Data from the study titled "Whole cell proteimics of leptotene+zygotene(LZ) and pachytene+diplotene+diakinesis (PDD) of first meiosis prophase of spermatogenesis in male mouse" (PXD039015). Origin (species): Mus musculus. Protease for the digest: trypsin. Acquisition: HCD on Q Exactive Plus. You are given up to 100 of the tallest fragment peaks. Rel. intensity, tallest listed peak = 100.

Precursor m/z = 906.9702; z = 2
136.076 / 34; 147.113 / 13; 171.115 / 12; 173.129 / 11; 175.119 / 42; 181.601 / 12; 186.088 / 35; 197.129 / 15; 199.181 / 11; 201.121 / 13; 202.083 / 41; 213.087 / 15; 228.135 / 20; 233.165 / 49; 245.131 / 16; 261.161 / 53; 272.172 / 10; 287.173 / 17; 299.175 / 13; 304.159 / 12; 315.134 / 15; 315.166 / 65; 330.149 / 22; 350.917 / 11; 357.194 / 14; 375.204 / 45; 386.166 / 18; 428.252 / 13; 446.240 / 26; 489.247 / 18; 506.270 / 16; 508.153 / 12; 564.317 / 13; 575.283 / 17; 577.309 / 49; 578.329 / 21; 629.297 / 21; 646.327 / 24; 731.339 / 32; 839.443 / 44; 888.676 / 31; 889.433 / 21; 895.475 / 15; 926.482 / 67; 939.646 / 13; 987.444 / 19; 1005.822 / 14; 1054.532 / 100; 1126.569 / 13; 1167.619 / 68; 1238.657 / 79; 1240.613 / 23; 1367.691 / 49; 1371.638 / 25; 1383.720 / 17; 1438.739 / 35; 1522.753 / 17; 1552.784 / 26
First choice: FLNAEALQSYVAW(diox)LR (fairly high, 90%)
Error: +2.9 ppm; Explained intensity: 62%; Source protein: Myb-binding protein 1A (Mybbp1a, Q7TPV4); Residues: 395-409
Assigned peaks:
136.076: imm Y
171.115: int(VA)
175.119: y1+
186.088: int(NA)
228.135: int(LN)
233.165: a2+
261.161: b2+
299.175: int(LNA)
357.194: b3-H2O+
375.204: b3+
386.166: int(NAEA)
446.240: b4+
489.247: y3-NH3+
506.270: y3+
575.283: b5+
577.309: y4+
629.297: b6-NH3+
646.327: b6+
839.443: y6+
926.482: y7+
1054.532: y8+
1167.619: y9+
1238.657: y10+
1367.691: y11+
1438.739: y12+
1552.784: y13+